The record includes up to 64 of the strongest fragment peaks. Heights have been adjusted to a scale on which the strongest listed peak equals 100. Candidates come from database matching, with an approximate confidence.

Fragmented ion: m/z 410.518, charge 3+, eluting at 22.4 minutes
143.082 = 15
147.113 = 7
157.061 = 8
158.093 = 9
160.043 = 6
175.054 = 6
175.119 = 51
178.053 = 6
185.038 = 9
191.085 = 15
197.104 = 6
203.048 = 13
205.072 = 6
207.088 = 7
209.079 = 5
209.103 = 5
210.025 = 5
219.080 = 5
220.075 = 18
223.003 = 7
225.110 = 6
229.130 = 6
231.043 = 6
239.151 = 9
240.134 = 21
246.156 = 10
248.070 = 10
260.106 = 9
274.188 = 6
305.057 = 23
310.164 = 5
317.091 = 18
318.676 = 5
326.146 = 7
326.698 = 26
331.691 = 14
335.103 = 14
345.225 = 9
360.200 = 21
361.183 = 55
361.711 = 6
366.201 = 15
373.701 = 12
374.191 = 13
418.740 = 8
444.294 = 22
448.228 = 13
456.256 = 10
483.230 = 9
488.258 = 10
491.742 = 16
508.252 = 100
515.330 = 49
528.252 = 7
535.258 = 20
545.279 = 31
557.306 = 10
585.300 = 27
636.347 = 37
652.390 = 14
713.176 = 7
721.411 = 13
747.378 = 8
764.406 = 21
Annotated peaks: 175.12 = y1 +R, 361.18 = y3 +GE, 508.25 = y4 +F, 636.35 = y5 +K, 318.68 = y5^2, 764.41 = y6 +Q, 448.23 = y7^2 +M, 491.74 = y8^2 +S, 535.26 = y9^2 +S, 248.07 = b2 +C(+57.02)S, 335.10 = b3 +S, 158.09 = y1-NH3, 310.16 = y5-NH3^2, 747.38 = y6-NH3, 373.70 = y6-H2O^2, 374.19 = y6-NH3^2, 483.23 = y8-NH3^2, 317.09 = b3-H2O, 220.08 = a2, 191.09 = internal SM-CO, 219.08 = internal SM, 260.11 = internal MQ
What it could be:
* C(+57.02)SSMQKFGER 0.99
PTMs: carbamidomethylation on C1
Formula: C49H80N16O17S2
Monoisotopic mass: 1228.5329 Da
Explained intensity: 48%
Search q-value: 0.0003
From protein: Albumin (Alb, P07724)
Taxon: Mus musculus
Neutral mass: 1228.532 Da
Stretches of unproven order: G8-E9

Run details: Source organism: Mus musculus. 5 µL CSF digested with LysC/trypsin in ammonium bicarbonate with deoxycholate, reduced and alkylated, STAGE-tip C18 desalting; EASY-nLC 1000, 120 min gradient, Q Exactive HF, DDA and DIA; label-free quantification. Conditions of this sample: material: cerebrospinal fluid. The proteins had been digested by trypsin. Measured on Q Exactive HF (HCD).